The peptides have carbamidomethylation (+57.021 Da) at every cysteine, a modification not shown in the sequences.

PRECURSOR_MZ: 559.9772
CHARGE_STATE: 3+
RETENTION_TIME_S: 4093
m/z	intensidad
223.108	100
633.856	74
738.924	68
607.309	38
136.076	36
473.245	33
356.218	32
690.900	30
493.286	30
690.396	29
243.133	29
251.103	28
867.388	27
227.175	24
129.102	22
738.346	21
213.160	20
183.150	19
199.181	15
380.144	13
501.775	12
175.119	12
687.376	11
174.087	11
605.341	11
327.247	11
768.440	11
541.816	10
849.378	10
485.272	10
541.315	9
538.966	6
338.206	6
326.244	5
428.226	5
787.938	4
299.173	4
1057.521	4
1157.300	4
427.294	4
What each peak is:
175.119 y1 +R
428.226 y7 2+
541.315 y9 2+ +II
605.341 y10 2+ +Q
633.856 y11 2+ +G
690.396 y12 2+ +L
738.924 y13 2+ +P
174.087 a2
299.173 internal-LGQ
541.816 y9 2+ 13C
690.900 y12 2+ 13C
Candidate sequences:
  NSPLGQIIQNQRPGR (very high)
Formula: C70H120N26O22; From protein: Protein LSM14 homolog car-1 (car-1, Q9XW17); Position in protein: 126-140; Residues the ladder does not order: N1-S2, Q9-G14

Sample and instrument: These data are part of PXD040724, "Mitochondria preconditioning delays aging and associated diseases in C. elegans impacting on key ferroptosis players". Organism(s): Caenorhabditis elegans. About 4000 worms per sample lysed with a TissueLyser II, in-solution tryptic digestion, micro-SPE clean-up, LC-MS/MS on a Q Exactive. The protein sample was treated with trypsin for digestion. The peptides were measured on Q Exactive.